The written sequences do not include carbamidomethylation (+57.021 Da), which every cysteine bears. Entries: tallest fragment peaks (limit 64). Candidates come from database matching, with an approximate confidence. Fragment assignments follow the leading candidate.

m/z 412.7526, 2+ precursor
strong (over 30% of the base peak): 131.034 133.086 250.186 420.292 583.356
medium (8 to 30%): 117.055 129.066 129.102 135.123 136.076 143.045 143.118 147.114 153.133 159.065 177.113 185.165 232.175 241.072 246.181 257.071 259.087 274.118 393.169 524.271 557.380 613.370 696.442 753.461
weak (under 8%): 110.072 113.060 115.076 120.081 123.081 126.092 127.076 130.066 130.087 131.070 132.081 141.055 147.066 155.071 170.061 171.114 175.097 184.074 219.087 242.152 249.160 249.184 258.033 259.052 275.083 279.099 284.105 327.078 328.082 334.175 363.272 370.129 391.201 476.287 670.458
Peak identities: 153.13 is y1, 250.19 is y2, 363.27 is y3, 420.29 is y4, 583.36 is y5, 696.44 is y6, 753.46 is y7, 129.07 is b2, 242.15 is b3, 135.12 is y1-H2O, 232.18 is y2-H2O, 334.18 is internal GLY, 391.20 is internal GLYG, 136.08 is Y immonium
ID: AGLYGLPK(+6)
Conf.: 0.99
Chemical formula: C33[13C]6H63N9O10 | Protein match: Fatty acid synthase (Fasn, P19096) | Position in protein: 42-49 | Taxon: Mus musculus | Precursor neutral mass: 823.491 Da | Order taken from the database: none

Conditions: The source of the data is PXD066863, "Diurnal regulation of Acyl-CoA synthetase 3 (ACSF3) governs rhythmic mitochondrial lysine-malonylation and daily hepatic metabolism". The sample originates from Mus musculus. Conditions of this sample: material: liver; genotype: Acsf3 knockdown (sh-Acsf3); time: 21 hour; extract: anti-malonyl-lysine antibody enrichment; spike-in: heavy SILAC liver reference mix. The sample was digested using trypsin. Note that the data were acquired on Orbitrap Exploris 480 with HCD fragmentation.